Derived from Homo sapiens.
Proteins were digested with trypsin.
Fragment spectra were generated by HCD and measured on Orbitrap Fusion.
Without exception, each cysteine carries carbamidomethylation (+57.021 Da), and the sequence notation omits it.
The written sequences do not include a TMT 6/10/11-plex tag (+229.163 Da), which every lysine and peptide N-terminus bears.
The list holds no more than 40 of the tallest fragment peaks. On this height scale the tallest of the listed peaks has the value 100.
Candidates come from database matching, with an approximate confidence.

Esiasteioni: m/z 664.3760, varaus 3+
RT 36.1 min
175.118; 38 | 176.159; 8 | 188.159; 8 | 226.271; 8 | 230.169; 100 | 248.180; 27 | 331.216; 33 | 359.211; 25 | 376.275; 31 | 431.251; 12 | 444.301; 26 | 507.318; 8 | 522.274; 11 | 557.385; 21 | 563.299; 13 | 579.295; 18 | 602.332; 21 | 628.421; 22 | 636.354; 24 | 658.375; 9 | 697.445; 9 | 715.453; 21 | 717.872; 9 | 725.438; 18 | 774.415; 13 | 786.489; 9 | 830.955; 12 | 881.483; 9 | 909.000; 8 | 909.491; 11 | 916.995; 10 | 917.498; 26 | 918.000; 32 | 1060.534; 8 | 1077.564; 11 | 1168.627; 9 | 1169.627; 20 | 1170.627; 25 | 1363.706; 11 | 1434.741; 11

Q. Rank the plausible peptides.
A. TLLASAQSEAEKER (0.99)

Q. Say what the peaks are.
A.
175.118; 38 y1 | 176.159; 8 ? | 188.159; 8 ? | 226.271; 8 ? | 230.169; 100 intact tag | 248.180; 27 ? | 331.216; 33 b1 | 359.211; 25 ? | 376.275; 31 ? | 431.251; 12 y5^2 | 444.301; 26 b2 | 507.318; 8 ? | 522.274; 11 ? | 557.385; 21 b3 | 563.299; 13 ? | 579.295; 18 ? | 602.332; 21 ? | 628.421; 22 b4 | 636.354; 24 ? | 658.375; 9 prec-H2O^3 | 697.445; 9 b5-H2O | 715.453; 21 b5 | 717.872; 9 y11^2 | 725.438; 18 ? | 774.415; 13 y12^2 | 786.489; 9 b6 | 830.955; 12 y13^2 | 881.483; 9 ? | 909.000; 8 b13^2 | 909.491; 11 ? | 916.995; 10 ? | 917.498; 26 ? | 918.000; 32 ? | 1060.534; 8 ? | 1077.564; 11 y7 | 1168.627; 9 ? | 1169.627; 20 ? | 1170.627; 25 ? | 1363.706; 11 y10 | 1434.741; 11 y11

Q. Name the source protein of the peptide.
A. U5 small nuclear ribonucleoprotein 200 kDa helicase (SNRNP200, O75643), residues 332 to 345.

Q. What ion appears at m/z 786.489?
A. m/z 786.489 is assigned as b6, that is, the first 6 residues (TLLASA), charge 1+.

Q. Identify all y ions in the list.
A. y1, y5, y7, y10, y11, y12 and y13.

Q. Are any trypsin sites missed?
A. Count: 1. Location: after K12.